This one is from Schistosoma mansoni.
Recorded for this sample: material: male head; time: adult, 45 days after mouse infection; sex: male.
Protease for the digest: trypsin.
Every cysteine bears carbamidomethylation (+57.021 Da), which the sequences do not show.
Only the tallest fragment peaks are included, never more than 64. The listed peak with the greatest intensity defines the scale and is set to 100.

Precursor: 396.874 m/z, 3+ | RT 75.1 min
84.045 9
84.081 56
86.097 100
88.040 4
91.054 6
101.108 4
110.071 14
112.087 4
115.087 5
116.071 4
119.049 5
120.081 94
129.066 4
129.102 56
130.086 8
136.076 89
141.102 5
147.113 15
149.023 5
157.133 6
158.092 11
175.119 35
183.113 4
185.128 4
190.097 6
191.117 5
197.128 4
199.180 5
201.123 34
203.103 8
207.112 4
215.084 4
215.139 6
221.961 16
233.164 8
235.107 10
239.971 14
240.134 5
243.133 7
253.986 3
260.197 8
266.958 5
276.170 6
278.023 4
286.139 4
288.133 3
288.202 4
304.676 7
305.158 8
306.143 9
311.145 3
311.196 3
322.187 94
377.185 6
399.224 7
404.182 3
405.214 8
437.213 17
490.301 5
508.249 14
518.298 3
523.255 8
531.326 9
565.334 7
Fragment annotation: imm(E-H2O) 84.05, imm(K-NH3) 84.08, imm(L/I) 86.10, imm(D) 88.04, imm(K) 101.11, imm(R-NH3) 112.09, imm(F) 120.08, imm(Y) 136.08, y1-NH3 158.09, y1 175.12, YA-CO internal 207.11, EL-CO internal 215.14, YA internal 235.11, EL internal 243.13, b2 276.17, y2-NH3 305.16, y2 322.19, b3 405.21, y3 437.21, a4 490.30, y4 508.25, b4 518.30
Leading candidate: FKELYADFR - very high
Modifications: none | Formula: C57H81N13O15 | Calculated monoisotopic mass: 1187.5975 Da | Cleavages seen: 7 of 8 | Precursor neutral mass: 1187.600 Da | Order taken from the database: F1-K2